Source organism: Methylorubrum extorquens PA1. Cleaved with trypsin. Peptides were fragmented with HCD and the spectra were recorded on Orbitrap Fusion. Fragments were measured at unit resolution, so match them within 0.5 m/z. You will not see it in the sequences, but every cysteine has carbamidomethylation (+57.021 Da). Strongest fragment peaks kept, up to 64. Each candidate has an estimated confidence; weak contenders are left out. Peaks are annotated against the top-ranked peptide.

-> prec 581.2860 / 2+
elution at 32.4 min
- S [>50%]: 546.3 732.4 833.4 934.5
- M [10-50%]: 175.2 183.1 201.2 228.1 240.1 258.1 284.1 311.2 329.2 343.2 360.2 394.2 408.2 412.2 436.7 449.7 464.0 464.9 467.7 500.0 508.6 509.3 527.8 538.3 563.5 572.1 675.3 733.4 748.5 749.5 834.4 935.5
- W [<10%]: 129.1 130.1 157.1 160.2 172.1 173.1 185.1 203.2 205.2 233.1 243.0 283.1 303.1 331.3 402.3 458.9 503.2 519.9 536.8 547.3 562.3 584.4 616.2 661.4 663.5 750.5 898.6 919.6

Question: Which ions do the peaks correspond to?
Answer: 175.2 (y1); 303.1 (y2); 360.2 (y3); 546.3 (y4); 675.3 (y5); 732.4 (y6); 833.4 (y7); 934.5 (y8); 467.7 (y8 2+); 129.1 (b2); 228.1 (b3); 329.2 (b4); 616.2 (b7); 157.1 (y1-H2O); 343.2 (y3-NH3); 536.8 (y10-H2O 2+); 311.2 (b4-H2O); 412.2 (b5-H2O); 402.3 (a5); 547.3 (y4 isotope); 733.4 (y6 isotope); 834.4 (y7 isotope); 935.5 (y8 isotope)

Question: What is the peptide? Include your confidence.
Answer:
#1 AGVTTGEWGQR (99%)

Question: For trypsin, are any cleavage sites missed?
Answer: It has none.